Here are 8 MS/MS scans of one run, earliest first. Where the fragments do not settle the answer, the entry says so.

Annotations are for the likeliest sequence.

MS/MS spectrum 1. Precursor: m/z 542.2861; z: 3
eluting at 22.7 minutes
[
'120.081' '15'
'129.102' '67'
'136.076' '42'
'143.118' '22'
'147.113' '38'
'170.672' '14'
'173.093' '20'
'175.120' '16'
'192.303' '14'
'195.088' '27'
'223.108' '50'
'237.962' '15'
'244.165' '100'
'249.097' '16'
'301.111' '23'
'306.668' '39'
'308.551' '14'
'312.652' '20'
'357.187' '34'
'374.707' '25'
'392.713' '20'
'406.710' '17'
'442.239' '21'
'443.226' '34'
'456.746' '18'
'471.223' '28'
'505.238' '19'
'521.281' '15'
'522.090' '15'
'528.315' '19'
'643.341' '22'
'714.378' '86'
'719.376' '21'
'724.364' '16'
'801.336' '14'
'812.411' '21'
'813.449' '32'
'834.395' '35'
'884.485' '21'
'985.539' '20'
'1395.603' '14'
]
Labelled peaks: 147.113 = y1; 244.165 = y2; 528.315 = y5; 643.341 = y6; 714.378 = y7; 813.449 = y8; 884.485 = y9; 985.539 = y10; 195.088 = b2; 812.411 = b8; 406.710 = b8++; 129.102 = y1-H2O
Matches:
- HGAKM[+15.9949]VTAVAN[+0.9840]ANVPK (95%)
Modifications: oxidation on M5 and deamidation on N11
Theoretical neutral mass: 1623.8403 Da
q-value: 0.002

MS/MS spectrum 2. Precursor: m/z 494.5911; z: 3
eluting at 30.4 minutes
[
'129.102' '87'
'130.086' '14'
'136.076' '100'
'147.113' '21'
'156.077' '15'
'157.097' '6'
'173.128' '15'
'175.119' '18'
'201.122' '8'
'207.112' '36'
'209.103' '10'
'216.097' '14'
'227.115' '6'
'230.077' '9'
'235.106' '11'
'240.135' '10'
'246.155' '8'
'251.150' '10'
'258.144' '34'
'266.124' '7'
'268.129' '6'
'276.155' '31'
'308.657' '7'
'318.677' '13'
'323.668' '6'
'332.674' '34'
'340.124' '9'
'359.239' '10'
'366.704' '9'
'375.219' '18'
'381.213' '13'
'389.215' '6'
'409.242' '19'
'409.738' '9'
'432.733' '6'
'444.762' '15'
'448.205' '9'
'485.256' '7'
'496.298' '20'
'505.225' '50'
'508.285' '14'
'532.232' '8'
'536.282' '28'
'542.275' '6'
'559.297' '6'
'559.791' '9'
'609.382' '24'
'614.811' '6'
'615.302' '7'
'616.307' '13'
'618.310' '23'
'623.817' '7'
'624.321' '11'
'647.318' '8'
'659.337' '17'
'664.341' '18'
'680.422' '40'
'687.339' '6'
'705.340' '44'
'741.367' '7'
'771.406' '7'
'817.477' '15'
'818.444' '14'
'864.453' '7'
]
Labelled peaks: 147.113 = y1; 276.155 = y2; 448.205 = y4; 505.225 = y5; 618.310 = y6; 705.340 = y7; 542.275 = y10++; 536.282 = b4; 664.341 = b5; 332.674 = b5++; 389.215 = b6++; 864.453 = b7; 432.733 = b7++; 129.102 = y1-H2O; 130.086 = y1-NH3; 268.129 = b2-H2O; 381.213 = b3-H2O; 647.318 = b5-NH3; 323.668 = b5-H2O++; 258.144 = a2; 508.285 = a4; 230.077 = GGD internal
Matches:
- [+27.9949]-EKIHQISLGGDEK (70%)
- EK[+27.9949]IHQISLGGDEK (15%)
- other (15%)

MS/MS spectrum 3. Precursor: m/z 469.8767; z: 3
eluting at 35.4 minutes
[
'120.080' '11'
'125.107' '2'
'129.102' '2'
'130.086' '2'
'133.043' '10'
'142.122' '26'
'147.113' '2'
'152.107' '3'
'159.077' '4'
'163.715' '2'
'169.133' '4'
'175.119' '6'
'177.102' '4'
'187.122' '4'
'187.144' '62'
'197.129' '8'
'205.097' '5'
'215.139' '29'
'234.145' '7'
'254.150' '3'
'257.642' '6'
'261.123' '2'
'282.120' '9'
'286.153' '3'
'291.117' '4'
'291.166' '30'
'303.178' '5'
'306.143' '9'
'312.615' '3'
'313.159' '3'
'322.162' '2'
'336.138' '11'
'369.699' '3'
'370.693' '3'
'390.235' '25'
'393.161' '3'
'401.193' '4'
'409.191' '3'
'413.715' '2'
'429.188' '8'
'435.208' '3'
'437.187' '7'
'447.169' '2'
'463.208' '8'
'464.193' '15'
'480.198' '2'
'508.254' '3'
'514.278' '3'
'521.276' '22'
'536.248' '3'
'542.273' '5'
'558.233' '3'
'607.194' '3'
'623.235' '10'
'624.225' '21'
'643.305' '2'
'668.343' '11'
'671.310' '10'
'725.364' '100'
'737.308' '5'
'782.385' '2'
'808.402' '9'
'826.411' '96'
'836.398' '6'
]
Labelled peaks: 175.119 = y1; 464.193 = y3; 624.225 = y4; 312.615 = y4++; 737.308 = y5; 282.120 = b3; 429.188 = b4; 542.273 = b5; 671.310 = b6; 286.153 = y2-H2O; 447.169 = y3-NH3; 607.194 = y4-NH3; 401.193 = a4; 514.278 = a5; 120.080 = Imm-F; 133.043 = Imm-C(cam)
Matches:
- GSHFIELC[+57.0215]C[+57.0215]Q[+0.9840]R (90%)
Modifications: carbamidomethylation on C8, carbamidomethylation on C9 and deamidation on Q10
Theoretical neutral mass: 1406.6071 Da
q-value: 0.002

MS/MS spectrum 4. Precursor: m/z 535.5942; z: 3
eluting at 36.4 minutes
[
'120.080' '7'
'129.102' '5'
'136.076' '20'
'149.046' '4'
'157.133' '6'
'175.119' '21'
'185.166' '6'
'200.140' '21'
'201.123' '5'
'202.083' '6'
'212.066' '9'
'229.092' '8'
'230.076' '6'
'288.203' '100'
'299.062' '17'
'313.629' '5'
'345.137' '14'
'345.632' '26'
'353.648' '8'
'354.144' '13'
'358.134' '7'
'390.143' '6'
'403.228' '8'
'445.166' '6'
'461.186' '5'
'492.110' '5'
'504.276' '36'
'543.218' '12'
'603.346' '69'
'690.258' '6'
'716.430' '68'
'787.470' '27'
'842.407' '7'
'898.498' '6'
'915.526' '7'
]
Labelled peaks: 175.119 = y1; 288.203 = y2; 403.228 = y3; 504.276 = y4; 603.346 = y5; 716.430 = y6; 787.470 = y7; 915.526 = y8; 230.076 = b2; 358.134 = b3; 543.218 = b5; 690.258 = b6; 898.498 = y8-NH3; 212.066 = b2-H2O; 202.083 = a2; 201.123 = VT internal; 390.143 = NM[+15.9949]Q internal
Matches:
- N[+0.9840]NQANM[+15.9949]QALVTDLR (35%)
- NNQ[+0.9840]ANM[+15.9949]QALVTDLR (30%)
- NN[+0.9840]QANM[+15.9949]QALVTDLR (25%)
- NNQAN[+0.9840]M[+15.9949]QALVTDLR (10%)

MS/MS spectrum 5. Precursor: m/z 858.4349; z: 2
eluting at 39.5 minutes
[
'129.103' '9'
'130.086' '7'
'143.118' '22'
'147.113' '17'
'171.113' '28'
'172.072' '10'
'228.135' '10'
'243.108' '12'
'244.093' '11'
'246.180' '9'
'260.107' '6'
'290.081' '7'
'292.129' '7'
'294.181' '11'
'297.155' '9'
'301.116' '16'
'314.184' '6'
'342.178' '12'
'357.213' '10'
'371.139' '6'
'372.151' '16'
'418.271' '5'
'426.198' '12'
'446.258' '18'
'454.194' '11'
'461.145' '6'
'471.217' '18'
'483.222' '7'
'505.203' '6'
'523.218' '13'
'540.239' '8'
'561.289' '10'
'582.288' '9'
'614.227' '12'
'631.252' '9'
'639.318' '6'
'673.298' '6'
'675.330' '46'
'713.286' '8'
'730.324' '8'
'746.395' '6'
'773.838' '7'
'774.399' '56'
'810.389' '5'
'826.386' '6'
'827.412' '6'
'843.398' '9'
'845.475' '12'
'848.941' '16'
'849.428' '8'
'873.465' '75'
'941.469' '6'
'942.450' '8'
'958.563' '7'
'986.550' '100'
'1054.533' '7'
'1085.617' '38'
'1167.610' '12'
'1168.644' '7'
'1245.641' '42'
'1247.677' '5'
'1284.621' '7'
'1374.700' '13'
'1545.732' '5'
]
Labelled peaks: 147.113 = y1; 246.180 = y2; 446.258 = y4; 561.289 = y5; 675.330 = y6; 774.399 = y7; 873.465 = y8; 986.550 = y9; 1085.617 = y10; 1245.641 = y11; 1374.700 = y12; 1545.732 = y14; 171.113 = b2; 228.135 = b3; 342.178 = b4; 471.217 = b5; 631.252 = b6; 730.324 = b7; 843.398 = b8; 129.103 = y1-H2O; 130.086 = y1-NH3; 357.213 = y3-H2O; 454.194 = b5-NH3; 614.227 = b6-NH3; 713.286 = b7-NH3; 826.386 = b8-NH3; 143.118 = a2; 314.184 = a4; 849.428 = parent-H2O++; 172.072 = GN internal; 243.108 = AGN internal; 244.093 = NE internal; 260.107 = C[+57.0215]V internal; 290.081 = EC[+57.0215] internal; 301.116 = GNE internal; 372.151 = AGNE internal; 461.145 = GNEC[+57.0215] internal
Matches:
- VAGNEC[+57.0215]VIVVNDAT[+27.9949]VK (90%)
Modifications: carbamidomethylation on C6 and formylation on T14
Theoretical neutral mass: 1714.8560 Da
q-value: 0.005

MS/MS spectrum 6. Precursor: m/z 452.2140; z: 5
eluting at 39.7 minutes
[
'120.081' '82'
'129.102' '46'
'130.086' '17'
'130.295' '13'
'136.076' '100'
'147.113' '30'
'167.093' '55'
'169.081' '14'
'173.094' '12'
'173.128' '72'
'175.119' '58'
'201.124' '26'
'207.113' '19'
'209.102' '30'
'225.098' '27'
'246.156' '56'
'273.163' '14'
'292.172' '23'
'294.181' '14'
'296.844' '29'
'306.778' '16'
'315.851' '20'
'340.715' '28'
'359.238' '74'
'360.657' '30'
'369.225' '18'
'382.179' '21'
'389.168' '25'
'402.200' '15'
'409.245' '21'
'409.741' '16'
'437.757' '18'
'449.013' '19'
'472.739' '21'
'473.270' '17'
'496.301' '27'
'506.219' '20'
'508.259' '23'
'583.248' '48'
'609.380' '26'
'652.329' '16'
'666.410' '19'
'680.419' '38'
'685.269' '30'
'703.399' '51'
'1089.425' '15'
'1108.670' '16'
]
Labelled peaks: 175.119 = y1; 246.156 = y2; 359.238 = y3; 496.301 = y4; 609.380 = y5; 680.419 = y6; 340.715 = y6++; 437.757 = y7++; 292.172 = y7+++; 473.270 = y8++; 315.851 = y8+++; 652.329 = y11++; 225.098 = b2; 583.248 = b6; 360.657 = b7++; 136.076 = Imm-Y
Matches:
- HSGVSDHYAENDAH[+57.0215]ALHLAR (35%)
- HSGVSDH[+57.0215]YAENDAHALHLAR (15%)
- HSGVSDHYAEND[+57.0215]AHALHLAR (10%)
- HSGVSDHYAE[+57.0215]NDAHALHLAR (10%)
- other (30%)

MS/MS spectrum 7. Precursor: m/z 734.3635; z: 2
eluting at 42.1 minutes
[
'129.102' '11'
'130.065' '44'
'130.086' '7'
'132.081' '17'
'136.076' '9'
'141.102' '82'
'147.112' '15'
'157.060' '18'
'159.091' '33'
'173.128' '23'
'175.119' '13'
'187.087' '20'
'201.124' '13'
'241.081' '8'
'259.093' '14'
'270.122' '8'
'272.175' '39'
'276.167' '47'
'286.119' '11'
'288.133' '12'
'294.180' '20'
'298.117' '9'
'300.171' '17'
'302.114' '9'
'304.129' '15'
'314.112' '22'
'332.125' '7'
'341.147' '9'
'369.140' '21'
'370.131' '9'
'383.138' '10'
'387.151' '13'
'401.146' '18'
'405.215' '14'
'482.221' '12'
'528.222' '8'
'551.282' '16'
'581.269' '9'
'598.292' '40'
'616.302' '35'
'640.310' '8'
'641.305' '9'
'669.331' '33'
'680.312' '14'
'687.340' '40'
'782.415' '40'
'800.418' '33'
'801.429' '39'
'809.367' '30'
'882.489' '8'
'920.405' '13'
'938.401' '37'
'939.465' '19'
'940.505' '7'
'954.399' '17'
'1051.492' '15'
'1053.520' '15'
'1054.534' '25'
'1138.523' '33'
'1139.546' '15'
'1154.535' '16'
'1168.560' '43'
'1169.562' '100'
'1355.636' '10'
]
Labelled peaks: no ion series assigned
Matches: unidentified

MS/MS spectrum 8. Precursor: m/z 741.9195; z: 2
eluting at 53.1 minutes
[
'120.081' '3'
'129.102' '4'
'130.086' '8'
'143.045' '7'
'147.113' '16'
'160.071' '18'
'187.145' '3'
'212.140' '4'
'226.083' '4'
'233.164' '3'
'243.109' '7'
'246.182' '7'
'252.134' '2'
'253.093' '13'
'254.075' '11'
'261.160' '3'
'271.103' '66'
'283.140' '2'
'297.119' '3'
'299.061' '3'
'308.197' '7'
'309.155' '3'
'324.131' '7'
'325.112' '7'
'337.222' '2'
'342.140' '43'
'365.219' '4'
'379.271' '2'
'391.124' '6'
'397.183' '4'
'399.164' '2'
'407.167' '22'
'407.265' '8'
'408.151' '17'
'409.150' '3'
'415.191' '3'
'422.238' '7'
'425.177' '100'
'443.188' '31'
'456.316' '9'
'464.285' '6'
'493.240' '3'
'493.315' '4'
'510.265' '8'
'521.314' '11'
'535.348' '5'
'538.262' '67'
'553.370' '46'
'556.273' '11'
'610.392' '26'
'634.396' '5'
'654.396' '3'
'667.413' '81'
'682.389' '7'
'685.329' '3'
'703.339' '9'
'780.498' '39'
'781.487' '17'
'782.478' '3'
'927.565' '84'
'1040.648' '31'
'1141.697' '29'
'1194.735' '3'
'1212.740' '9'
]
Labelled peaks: 147.113 = y1; 246.182 = y2; 456.316 = y4; 553.370 = y5; 610.392 = y6; 667.413 = y7; 780.498 = y8; 927.565 = y9; 464.285 = y9++; 1040.648 = y10; 1141.697 = y11; 1212.740 = y12; 143.045 = b1; 271.103 = b2; 342.140 = b3; 443.188 = b4; 556.273 = b5; 703.339 = b6; 129.102 = y1-H2O; 130.086 = y1-NH3; 253.093 = b2-H2O; 254.075 = b2-NH3; 324.131 = b3-H2O; 325.112 = b3-NH3; 425.177 = b4-H2O; 538.262 = b5-H2O; 685.329 = b6-H2O; 243.109 = a2; 415.191 = a4; 233.164 = IF-CO internal; 252.134 = GPP internal; 261.160 = IF internal; 308.197 = PPL internal; 309.155 = GGPP internal; 365.219 = GPPL internal; 407.265 = PPLV internal; 120.081 = Imm-F
Matches:
- [+27.9949]-NQATIFLGGPPLVK (90%)
Modifications: formylation on the N-terminus
Theoretical neutral mass: 1481.8242 Da
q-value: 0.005

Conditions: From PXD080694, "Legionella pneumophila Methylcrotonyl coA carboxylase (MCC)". Species in the dataset: Legionella pneumophila subsp. pneumophila and Legionella pneumophila subsp. pneumophila str. Philadelphia 1. Endogenous methylcrotonyl-CoA carboxylase from Legionella pneumophila was purified by affinity chromatography and resolved by SDS-PAGE. Excised gel bands were analysed by mass spectrometry to confirm the protein components identified in the cryo-EM structure. Sample conditions: strain: Philadelphia 1 (ATCC 33152); extract: StrepXT affinity purification, SDS-PAGE gel band. Protease: trypsin. MS used: Orbitrap Exploris 240.